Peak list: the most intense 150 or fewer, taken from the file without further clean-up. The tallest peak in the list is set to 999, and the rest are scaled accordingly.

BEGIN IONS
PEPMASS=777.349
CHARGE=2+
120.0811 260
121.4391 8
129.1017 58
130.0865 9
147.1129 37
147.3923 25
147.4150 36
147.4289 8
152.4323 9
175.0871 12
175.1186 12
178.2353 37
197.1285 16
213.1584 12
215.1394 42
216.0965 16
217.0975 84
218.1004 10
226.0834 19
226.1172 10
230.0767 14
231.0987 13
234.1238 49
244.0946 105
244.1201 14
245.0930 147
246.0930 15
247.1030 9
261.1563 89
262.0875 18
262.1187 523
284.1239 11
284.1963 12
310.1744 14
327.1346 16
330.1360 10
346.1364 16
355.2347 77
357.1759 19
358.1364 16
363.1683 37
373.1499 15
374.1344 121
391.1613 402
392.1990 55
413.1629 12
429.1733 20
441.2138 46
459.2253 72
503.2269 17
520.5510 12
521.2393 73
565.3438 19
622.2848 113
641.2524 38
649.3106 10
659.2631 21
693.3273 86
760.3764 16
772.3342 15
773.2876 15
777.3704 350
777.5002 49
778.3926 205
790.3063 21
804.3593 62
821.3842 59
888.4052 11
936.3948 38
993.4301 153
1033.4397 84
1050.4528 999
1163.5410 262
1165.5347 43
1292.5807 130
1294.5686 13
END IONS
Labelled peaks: 1050.4528 is y10 | 262.1187 is b2 | 391.1613 is b3 | 1163.5410 is y11 | 120.0811 is F immonium | 993.4301 is y9 | 245.0930 is b2-NH3 | 1292.5807 is y12 | 374.1344 is b3-NH3 | 622.2848 is y5 | 244.0946 is int(NE) | 261.1563 is y2 | 693.3273 is y6 | 521.2393 is y4 | 804.3593 is y7-NH3 | 821.3842 is y7 | 129.1017 is y1-H2O | 392.1990 is y3 | 234.1238 is a2 | 147.1129 is y1 | 363.1683 is a3 | 226.0834 is int(NE-H2O) | 357.1759 is int(NEI) | 503.2269 is y4-H2O | 216.0965 is int(NE-CO) | 358.1364 is int(GGDQ) | 246.0930 is int(MN) | 373.1499 is b3-H2O | 230.0767 is int(GGD) | 231.0987 is int(TE) | 130.0865 is y1-NH3
Best hit: FNEIGGDQATEMNK (99%)
Calculated mass: 1552.6828 Da | Bonds covered: 11 of 13 | Protein: Alpha-2-macroglobulin receptor-associated protein (LOC113496681, A0A7E5VTW7) | Taxon: Trichoplusia ni | Observed mass: 1552.683 Da

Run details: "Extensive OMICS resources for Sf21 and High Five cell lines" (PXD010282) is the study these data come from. Species in the dataset: Spodoptera frugiperda and Trichoplusia ni. Recorded for this sample: strain: High Five; material: cells; extract: tryptic peptides, high pH reversed-phase prefractionated; method: MaxQuant Andromeda peak list, HCD FTMS. Digestion enzyme: trypsin. Charge deconvolution was applied to those fragments whose charge was readable.